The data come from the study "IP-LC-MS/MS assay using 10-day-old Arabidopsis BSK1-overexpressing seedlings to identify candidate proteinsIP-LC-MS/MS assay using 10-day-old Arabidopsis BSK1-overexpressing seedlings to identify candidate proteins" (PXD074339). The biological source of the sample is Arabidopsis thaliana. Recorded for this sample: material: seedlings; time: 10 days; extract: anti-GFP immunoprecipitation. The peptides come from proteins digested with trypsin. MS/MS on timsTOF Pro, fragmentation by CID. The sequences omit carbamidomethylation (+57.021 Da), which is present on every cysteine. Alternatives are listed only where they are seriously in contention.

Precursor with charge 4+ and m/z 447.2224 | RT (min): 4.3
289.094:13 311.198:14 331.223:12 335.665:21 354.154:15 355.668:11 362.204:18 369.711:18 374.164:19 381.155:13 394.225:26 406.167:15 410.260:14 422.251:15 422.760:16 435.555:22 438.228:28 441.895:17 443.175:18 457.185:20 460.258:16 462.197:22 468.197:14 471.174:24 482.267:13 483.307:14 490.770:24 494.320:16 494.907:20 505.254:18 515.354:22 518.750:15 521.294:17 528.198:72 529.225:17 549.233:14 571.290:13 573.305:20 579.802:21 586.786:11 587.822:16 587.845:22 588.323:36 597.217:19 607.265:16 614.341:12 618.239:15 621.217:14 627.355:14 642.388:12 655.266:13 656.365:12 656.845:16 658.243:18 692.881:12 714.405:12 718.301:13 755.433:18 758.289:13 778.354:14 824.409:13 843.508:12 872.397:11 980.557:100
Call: CKDAHGHHAQEALRR [fairly confident]
PTMs: only the fixed ones
Chemical formula: C72H116N30O22S
Matched intensity: 23%
Bonds covered: 6 of 14
Observed mass: 1784.860 Da
Order not shown by the fragments: C1-A4, G6-H7, A9-E11, A12-L13
Assigned peaks: 331.223 = y2, 422.251 = y7 2+, 457.185 = b4-H2O, 482.267 = y8-NH3 2+, 490.770 = y8 2+, 515.354 = y4, 587.822 = y10 2+, 627.355 = y5-NH3, 656.365 = y11 2+, 755.433 = y6-NH3, 843.508 = y7, 980.557 = y8